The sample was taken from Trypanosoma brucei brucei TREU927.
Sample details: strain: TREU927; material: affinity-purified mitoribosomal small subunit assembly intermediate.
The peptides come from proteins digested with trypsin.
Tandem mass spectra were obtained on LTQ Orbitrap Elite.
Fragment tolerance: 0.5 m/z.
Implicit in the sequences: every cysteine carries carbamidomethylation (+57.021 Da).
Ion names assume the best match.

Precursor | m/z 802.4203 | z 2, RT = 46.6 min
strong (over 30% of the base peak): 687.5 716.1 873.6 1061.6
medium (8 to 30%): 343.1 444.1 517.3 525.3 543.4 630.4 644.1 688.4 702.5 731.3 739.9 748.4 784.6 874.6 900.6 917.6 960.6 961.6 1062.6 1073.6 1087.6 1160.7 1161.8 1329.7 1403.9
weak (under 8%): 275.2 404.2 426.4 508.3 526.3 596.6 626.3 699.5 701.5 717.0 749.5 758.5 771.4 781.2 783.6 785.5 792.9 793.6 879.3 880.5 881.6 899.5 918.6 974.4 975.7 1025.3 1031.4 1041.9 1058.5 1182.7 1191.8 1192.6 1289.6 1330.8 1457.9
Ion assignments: 275.2 = y3 | 404.2 = y4 | 426.4 = b4-H2O | 444.1 = b4 | 517.3 = y5 | 525.3 = b5-H2O | 543.4 = b5 | 626.3 = b6-H2O | 630.4 = y6 | 687.5 = y7 | 688.4 = y7 13C | 702.5 = y13^2+ | 731.3 = b7 | 793.6 = p-H2O^2+ | 873.6 = y8 | 874.6 = y8 13C | 899.5 = b8-H2O | 917.6 = b8 | 918.6 = b8 13C | 960.6 = y9 | 961.6 = y9 13C | 974.4 = b9 | 1061.6 = y10 | 1062.6 = y10 13C | 1087.6 = b10 | 1160.7 = y11 | 1161.8 = y11 13C | 1182.7 = b11-H2O | 1289.6 = y12 | 1329.7 = b12 | 1330.8 = b12 13C | 1403.9 = y13 | 1457.9 = b14
Ranked matches:
1. TVNEVTSWGIIEGAK - confident
Chemical formula: C71H114N18O24
Calculated mass: 1602.8253 Da
Precursor mass error: +0.4 ppm
Neutral mass: 1602.826 Da
Residues whose order the peaks leave open: T1-V2, G13-A14